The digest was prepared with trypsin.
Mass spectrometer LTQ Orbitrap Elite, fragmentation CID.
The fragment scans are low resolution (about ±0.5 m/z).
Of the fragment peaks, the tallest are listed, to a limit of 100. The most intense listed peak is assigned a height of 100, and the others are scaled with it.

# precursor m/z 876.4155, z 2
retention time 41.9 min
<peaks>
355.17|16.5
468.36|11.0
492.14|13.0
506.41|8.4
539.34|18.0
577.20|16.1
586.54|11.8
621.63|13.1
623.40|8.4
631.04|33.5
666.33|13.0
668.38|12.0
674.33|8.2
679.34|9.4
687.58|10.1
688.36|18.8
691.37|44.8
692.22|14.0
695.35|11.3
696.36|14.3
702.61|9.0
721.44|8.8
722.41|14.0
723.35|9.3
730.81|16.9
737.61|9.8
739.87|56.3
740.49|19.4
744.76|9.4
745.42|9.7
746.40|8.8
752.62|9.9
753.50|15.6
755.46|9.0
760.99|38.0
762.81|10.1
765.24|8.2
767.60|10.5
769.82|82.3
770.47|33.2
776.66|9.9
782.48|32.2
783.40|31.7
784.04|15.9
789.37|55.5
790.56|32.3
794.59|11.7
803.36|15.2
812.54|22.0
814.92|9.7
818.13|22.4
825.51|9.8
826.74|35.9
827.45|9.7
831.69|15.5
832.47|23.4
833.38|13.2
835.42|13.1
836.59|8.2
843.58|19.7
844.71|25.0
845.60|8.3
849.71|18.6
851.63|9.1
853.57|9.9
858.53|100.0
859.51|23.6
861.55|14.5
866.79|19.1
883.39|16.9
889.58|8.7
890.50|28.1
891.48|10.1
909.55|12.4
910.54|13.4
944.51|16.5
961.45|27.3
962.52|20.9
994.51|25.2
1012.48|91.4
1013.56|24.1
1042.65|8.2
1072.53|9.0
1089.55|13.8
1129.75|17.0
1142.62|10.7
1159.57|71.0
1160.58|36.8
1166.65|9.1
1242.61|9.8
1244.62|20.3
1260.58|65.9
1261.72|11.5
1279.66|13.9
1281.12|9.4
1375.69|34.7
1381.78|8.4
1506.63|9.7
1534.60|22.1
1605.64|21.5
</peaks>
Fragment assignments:
355.17 → y3
468.36 → y4
492.14 → b4
539.34 → y5
631.04 → y11(2+)
668.38 → y6
688.36 → y12(2+)
769.82 → y13(2+)
782.48 → y7
826.74 → y14(2+)
883.39 → y8
994.51 → y9-H2O
1012.48 → y9
1013.56 → y9+i
1159.57 → y10
1160.58 → y10+i
1242.61 → y11-H2O
1260.58 → y11
1261.72 → y11+i
1375.69 → y12
1534.60 → b13
1605.64 → b14
Best hit: VNYDTFETNEALHAK
ID confidence: secure
Elemental formula: C77H114N20O27
Explained intensity: 35%
Backbone bonds with an ion: 14 of 14
Residues whose order the peaks leave open: none